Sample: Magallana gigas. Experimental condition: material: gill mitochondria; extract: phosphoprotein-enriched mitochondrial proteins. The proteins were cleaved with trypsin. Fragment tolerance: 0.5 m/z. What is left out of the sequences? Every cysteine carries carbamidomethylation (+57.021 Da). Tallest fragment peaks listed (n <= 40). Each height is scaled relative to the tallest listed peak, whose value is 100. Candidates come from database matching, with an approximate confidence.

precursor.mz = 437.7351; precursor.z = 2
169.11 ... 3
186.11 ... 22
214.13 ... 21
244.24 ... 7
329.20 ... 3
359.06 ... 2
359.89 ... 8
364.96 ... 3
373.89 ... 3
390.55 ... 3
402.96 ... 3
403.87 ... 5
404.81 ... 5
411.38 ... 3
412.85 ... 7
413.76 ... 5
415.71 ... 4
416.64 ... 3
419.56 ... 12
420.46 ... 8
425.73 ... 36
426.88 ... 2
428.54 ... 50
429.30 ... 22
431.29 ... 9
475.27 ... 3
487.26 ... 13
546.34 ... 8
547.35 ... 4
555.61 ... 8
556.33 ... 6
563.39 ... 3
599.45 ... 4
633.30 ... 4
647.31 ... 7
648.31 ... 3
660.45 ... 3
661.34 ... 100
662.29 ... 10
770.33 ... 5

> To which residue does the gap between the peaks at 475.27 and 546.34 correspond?
The observed gap, 71.07, agrees with the residue mass of alanine (A), 71.04.

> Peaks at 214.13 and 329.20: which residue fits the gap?
The spacing comes out at 115.07. That corresponds to aspartate (D), residue mass 115.03.

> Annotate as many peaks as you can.
y4 = 475.27, y5 +A = 546.34, y6 +D = 661.34, b2 +NV = 214.13, b3 +D = 329.20, b5 +AS = 487.26, a2 = 186.11, parent-H2O 2+ = 428.54, y6 isotope = 662.29

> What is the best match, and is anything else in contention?
NVDASLQK, 0.95

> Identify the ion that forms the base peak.
The ion y6 accounts for m/z 661.34: the last 6 residues (DASLQK), charge 1+.

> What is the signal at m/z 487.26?
m/z 487.26, ion b5, the first 5 residues (NVDAS), charge 1+.